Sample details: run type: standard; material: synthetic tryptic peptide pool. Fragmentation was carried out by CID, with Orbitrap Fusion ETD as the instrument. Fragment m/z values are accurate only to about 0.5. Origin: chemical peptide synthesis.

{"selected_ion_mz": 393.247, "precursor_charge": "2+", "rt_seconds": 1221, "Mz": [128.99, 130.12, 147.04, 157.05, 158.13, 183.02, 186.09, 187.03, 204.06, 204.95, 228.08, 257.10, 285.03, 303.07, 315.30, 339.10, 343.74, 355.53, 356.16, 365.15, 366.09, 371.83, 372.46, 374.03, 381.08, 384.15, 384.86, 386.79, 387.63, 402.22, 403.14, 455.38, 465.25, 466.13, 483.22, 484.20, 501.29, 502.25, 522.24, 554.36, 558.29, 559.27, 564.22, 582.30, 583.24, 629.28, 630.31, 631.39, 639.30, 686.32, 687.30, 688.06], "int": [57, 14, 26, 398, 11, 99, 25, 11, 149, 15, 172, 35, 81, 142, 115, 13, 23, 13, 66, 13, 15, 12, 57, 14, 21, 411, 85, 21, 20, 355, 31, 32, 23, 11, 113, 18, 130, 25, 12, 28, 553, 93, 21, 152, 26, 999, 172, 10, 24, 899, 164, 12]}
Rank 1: VGAGVVVGK [very high]
Modifications: none | Bond coverage: 8 of 8 | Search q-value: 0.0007 | Precursor neutral mass: 784.479 Da | Termini: one end was not made by the enzyme | Order not shown by the fragments: none
Fragment matches:
147.04 y1
204.06 y2
303.07 y3
402.22 y4
501.29 y5
558.29 y6
629.28 y7
315.30 y7 2+
686.32 y8
343.74 y8 2+
157.05 b2
228.08 b3
483.22 b6
582.30 b7
639.30 b8
186.09 y2-H2O
465.25 b6-H2O
564.22 b7-H2O
257.10 a4
356.16 a5
554.36 a7
285.03 b4 or y3-H2O
403.14 y4 isotope
502.25 y5 isotope
559.27 y6 isotope
583.24 b7 isotope
630.31 y7 isotope
687.30 y8 isotope